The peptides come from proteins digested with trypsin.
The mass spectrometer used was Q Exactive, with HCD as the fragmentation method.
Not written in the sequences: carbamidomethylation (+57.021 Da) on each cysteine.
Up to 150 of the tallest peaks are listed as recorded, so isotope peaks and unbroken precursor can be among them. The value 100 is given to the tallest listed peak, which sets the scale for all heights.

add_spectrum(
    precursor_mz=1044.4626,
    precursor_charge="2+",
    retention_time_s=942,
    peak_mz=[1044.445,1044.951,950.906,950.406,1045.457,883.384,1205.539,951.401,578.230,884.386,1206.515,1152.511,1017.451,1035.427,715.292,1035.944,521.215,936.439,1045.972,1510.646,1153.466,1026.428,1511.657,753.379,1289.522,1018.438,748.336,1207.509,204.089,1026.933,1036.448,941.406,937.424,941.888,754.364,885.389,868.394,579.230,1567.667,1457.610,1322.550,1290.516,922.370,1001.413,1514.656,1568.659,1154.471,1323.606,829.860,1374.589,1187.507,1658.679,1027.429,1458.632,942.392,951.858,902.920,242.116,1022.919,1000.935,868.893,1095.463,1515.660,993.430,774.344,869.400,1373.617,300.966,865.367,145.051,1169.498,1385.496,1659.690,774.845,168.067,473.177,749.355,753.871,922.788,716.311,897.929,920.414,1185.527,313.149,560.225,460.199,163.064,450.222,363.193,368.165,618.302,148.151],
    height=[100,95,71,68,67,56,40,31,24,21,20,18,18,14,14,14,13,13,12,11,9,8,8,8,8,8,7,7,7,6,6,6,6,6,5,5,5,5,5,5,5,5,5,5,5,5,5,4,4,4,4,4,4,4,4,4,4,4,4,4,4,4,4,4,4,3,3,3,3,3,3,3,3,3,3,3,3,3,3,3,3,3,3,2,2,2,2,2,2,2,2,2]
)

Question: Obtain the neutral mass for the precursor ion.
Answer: The value is 2086.911 Da, the product of (m/z − 1.00728) and 2.

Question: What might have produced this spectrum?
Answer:
1. STPGSGSGPAHGPDPAHGPASCS, secure

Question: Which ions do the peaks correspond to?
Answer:
ion	m/z
prec 2+	1044.445
prec 2+ isotope	1044.951
y21 2+ isotope	950.906
y21 2+	950.406
prec 2+ 2nd isotope	1045.457
y9	883.384
b14	1205.539
y21 2+ 2nd isotope	951.401
y6	578.230
y9 isotope	884.386
prec-H2O 2+	1035.427
y7	715.292
prec-NH3 2+	1035.944
y5	521.215
b11	936.439
b17	1510.646
b17 isotope	1511.657
y13	1289.522
prec-NH3 2+ isotope	1036.448
y21-H2O 2+	941.406
y9 2nd isotope	885.389
b20 2+	868.394
y6 isotope	579.230
b18	1567.667
y15	1457.610
y13 isotope	1290.516
y16	1514.656
b18 isotope	1568.659
y18 2+	829.860
b14-H2O	1187.507
y18	1658.679
b21-H2O 2+	902.920
int. PGS	242.116
y22 2+	1000.935
b20 2+ isotope	868.893
y11	1095.463
y16 isotope	1515.660
b12	993.430
b20 2+ 2nd isotope	869.400
b16	1373.617
y9-H2O	865.367
y18 isotope	1659.690
y6-H2O	560.225

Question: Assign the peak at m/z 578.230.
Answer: It is y6 at m/z 578.230: the last 6 residues (GPASCS), charge 1+.

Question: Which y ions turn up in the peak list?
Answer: y5, y6, y7, y9, y11, y13, y15, y16, y18, y21 and y22.